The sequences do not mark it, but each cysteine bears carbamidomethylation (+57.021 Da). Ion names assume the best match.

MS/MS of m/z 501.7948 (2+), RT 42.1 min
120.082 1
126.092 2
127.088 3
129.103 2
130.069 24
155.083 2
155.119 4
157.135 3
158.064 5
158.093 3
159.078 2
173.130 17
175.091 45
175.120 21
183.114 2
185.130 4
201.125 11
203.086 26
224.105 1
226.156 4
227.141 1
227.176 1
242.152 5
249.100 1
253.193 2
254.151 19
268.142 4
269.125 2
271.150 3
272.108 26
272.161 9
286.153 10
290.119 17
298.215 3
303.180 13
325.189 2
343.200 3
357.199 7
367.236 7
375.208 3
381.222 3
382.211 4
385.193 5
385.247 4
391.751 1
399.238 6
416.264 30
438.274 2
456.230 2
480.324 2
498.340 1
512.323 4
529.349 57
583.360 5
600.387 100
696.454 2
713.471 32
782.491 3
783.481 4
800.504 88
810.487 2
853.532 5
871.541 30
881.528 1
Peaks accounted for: 175.120: y1+ | 303.180: y2+ | 416.264: y3+ | 529.349: y4+ | 600.387: y5+ | 713.471: y6+ | 800.504: y7+ | 871.541: y8+ | 203.086: b2+ | 290.119: b3+ | 158.093: y1-NH3+ | 286.153: y2-NH3+ | 399.238: y3-NH3+ | 512.323: y4-NH3+ | 583.360: y5-NH3+ | 782.491: y7-H2O+ | 783.481: y7-NH3+ | 391.751: y7-H2O++ | 853.532: y8-H2O+ | 272.108: b3-H2O+ | 385.193: b4-H2O+ | 456.230: b5-H2O+ | 175.091: a2+ | 157.135: int. LA-CO | 159.078: int. AS | 173.130: int. SL-CO | 183.114: int. SL-H2O | 185.130: int. LA | 201.125: int. SL | 227.176: int. LL | 242.152: int. LQ | 254.151: int. ASL-H2O | 272.161: int. ASL | 298.215: int. LAL | 343.200: int. ASLA | 385.247: int. SLAL
Rank 1: MASLALLQR
Chance of being right: 99%
Monoisotopic mass: 1001.5692 Da
Precursor error: +5.8 ppm
Intensity explained: 86%
Protein match: Vacuolar protein sorting-associated protein 29 (VPS29, Q9UBQ0)
Taxon: Homo sapiens

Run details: In terms of species, the sample is from Homo sapiens. Method used for fragmentation: HCD.